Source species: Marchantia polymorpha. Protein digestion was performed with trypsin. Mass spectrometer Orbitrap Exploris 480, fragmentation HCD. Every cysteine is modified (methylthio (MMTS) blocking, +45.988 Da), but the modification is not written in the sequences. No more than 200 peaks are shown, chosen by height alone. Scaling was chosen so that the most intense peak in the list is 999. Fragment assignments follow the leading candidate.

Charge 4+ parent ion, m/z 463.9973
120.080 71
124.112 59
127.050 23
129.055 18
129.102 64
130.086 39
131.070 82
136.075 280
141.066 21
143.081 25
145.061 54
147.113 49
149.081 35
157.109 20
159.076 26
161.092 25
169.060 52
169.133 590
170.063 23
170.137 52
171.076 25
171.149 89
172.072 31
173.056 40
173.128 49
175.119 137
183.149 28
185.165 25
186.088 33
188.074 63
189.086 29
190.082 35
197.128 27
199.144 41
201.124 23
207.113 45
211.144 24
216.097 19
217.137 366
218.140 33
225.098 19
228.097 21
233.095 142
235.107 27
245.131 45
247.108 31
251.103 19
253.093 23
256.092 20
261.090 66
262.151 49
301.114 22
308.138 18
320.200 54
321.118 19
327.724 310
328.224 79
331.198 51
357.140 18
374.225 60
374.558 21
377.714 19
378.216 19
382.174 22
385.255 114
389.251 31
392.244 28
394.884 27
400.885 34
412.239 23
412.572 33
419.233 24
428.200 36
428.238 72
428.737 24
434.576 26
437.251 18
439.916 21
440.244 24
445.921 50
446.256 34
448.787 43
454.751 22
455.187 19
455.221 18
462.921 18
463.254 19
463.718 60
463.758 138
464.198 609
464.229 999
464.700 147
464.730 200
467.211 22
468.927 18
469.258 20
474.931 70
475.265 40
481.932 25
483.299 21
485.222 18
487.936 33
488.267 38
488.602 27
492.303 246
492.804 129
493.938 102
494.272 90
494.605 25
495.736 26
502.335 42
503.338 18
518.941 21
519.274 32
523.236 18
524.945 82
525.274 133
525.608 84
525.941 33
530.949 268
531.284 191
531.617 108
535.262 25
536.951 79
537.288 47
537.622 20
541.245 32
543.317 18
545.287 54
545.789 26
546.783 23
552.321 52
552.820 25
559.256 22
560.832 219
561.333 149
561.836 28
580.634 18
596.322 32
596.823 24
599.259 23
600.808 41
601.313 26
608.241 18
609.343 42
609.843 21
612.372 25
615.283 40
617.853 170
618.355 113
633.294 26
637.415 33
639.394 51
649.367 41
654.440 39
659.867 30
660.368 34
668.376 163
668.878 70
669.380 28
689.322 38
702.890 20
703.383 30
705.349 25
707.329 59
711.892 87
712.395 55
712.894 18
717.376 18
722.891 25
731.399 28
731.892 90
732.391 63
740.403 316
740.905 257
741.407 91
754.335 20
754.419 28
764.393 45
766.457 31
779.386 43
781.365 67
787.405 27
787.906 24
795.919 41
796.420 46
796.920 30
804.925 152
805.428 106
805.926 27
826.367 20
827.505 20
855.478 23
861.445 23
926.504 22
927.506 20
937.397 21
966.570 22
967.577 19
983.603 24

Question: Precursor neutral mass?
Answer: 1851.960 Da, where the mass equals 4 times (m/z − 1.00728).

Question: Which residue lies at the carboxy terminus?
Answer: R (arginine).

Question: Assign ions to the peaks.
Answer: 175.119 y1 +R; 385.255 y3 +PL; 654.440 y5 +LR; 327.724 y5++; 392.244 y6++ +E; 448.787 y7++ +I; 983.603 y8 +S; 492.303 y8++; 560.832 y9++ +H; 374.225 y9+++; 617.853 y10++ +N; 412.239 y10+++; 668.376 y11++ +T; 445.921 y11+++; 711.892 y12++ +S; 474.931 y12+++; 740.403 y13++ +G; 493.938 y13+++; 804.925 y14++ +E; 536.951 y14+++; 580.634 y15+++ +M; 245.131 b2 +LM; 157.109 y1-H2O; 637.415 y5-NH3; 766.457 y6-NH3; 966.570 y8-NH3; 483.299 y8-H2O++; 552.321 y9-NH3++; 609.343 y10-NH3++; 659.867 y11-NH3++; 702.890 y12-H2O++; 703.383 y12-NH3++; 731.399 y13-H2O++; 731.892 y13-NH3++; 795.919 y14-H2O++; 861.445 y15-H2O++; 217.137 a2; 127.050 internal GS-H2O; 145.061 internal GS; 161.092 internal ST-CO; 171.076 internal ST-H2O; 173.128 internal SI-CO; 183.149 internal PL-CO; 189.086 internal ST; 201.124 internal SI; 211.144 internal PL; 216.097 internal TN; 225.098 internal HS; 233.095 internal ME-CO; 261.090 internal ME; 218.140 a2 M+1; 328.224 y5++ M+1; 374.558 y9+++ M+1; 412.572 y10+++ M+1; 446.256 y11+++ M+1; 475.265 y12+++ M+1; 492.804 y8++ M+1; 494.272 y13+++ M+1; 494.605 y13+++ M+2; 537.288 y14+++ M+1; 537.622 y14+++ M+2; 552.820 y9-NH3++ M+1; 561.333 y9++ M+1; 561.836 y9++ M+2; 609.843 y10-NH3++ M+1; 618.355 y10++ M+1; 660.368 y11-NH3++ M+1; 668.878 y11++ M+1; 669.380 y11++ M+2; 712.395 y12++ M+1; 712.894 y12++ M+2; 732.391 y13-NH3++ M+1; 740.905 y13++ M+1; 741.407 y13++ M+2; 796.420 y14-H2O++ M+1; 796.920 y14-H2O++ M+2; 805.428 y14++ M+1; 805.926 y14++ M+2; 967.577 y8-NH3 M+1

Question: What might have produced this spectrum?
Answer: LMEGSTNHSIELRPLR [99%]

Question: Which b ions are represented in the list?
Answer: b2.

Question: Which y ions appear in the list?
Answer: y1, y3, y5, y6, y7, y8, y9, y10, y11, y12, y13, y14 and y15.